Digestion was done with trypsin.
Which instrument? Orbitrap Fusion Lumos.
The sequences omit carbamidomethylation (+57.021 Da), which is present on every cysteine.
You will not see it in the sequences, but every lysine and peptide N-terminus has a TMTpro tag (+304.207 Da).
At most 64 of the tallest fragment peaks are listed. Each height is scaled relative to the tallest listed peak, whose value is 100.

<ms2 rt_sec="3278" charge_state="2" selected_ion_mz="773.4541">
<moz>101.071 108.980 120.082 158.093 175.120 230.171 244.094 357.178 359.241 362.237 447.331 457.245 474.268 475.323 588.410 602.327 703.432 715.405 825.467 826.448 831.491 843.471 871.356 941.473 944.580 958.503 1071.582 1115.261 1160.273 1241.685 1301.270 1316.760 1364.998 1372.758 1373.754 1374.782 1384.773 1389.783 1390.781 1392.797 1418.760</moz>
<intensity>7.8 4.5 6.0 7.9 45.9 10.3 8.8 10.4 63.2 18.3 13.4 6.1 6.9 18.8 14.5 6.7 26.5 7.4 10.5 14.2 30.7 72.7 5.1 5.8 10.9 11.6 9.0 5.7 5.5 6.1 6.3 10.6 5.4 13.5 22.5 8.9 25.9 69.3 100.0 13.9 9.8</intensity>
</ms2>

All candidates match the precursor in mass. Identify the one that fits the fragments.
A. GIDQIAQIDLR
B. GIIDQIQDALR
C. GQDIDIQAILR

GIIDQIQDALR (B). b and y ions matched to peaks: 6 for A, 14 for B and 2 for C.

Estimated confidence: 99%
Peak identities: 175.120 is y1, 359.241 is y3, 474.268 is y4, 602.327 is y5, 715.405 is y6, 843.471 is y7, 958.503 is y8, 1071.582 is y9, 362.237 is b1, 475.323 is b2, 588.410 is b3, 703.432 is b4, 831.491 is b5, 944.580 is b6, 158.093 is y1-NH3, 457.245 is y4-NH3, 825.467 is y7-H2O, 826.448 is y7-NH3, 941.473 is y8-NH3, 1241.685 is b9-NH3, 447.331 is a2, 244.094 is int DQ, 357.178 is int IDQ, 101.071 is immonium Q